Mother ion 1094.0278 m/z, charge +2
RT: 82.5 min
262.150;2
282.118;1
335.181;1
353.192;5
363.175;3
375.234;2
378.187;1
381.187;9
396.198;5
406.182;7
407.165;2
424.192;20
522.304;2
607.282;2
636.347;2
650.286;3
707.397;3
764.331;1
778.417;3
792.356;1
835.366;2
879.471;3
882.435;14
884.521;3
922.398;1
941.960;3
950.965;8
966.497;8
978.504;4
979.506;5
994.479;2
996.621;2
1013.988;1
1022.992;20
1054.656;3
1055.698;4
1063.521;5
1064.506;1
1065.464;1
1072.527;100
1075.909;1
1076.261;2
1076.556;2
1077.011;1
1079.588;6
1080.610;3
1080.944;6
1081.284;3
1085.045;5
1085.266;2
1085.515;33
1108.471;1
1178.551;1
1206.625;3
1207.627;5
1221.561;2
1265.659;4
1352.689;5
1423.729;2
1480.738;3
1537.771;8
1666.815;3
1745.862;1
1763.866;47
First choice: [+43.0058]-VGSHPEGGASWLSTAANFLSR
Probability: 99%
Alternative assignments: none
PTMs: carbamylation on the N-terminus; Calculated monoisotopic mass: 2186.0505 Da; Bond coverage: 18 of 20; Source protein: Armadillo repeat-containing protein 1 (ARMC1, Q9NVT9)
Explained peaks:
y(2)	262.150
y(3)	375.234
y(4)	522.304
y(5)	636.347
y(7)	778.417
y(8)	879.471
y(9)	966.497
y(10)	1079.588
y(11)	1265.659
y(12)	1352.689
y(13)	1423.729
y(14)	1480.738
y(15)	1537.771
y(16)	1666.815
y(17)	1763.866
y(17) 2+	882.435
y(18) 2+	950.965
y(19) 2+	994.479
y(20) 2+	1022.992
b(4)	424.192
b(6)	650.286
b(8)	764.331
b(9)	835.366
b(10)	922.398
b(11)	1108.471
b(12)	1221.561
y(17)-H2O	1745.862
y(18)-H2O 2+	941.960
y(20)-H2O 2+	1013.988
b(4)-H2O	406.182
a(4)	396.198
precursor-NH3 2+	1085.515
internal GSH	282.118

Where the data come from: Origin (species): Homo sapiens. Conditions of this sample: strain: BT-474; material: cultured breast cancer cells; extract: full proteome, hydrophilic strong anion exchange fractionation; fraction: 8. Enzyme used for proteolysis: trypsin. Fragmentation: HCD.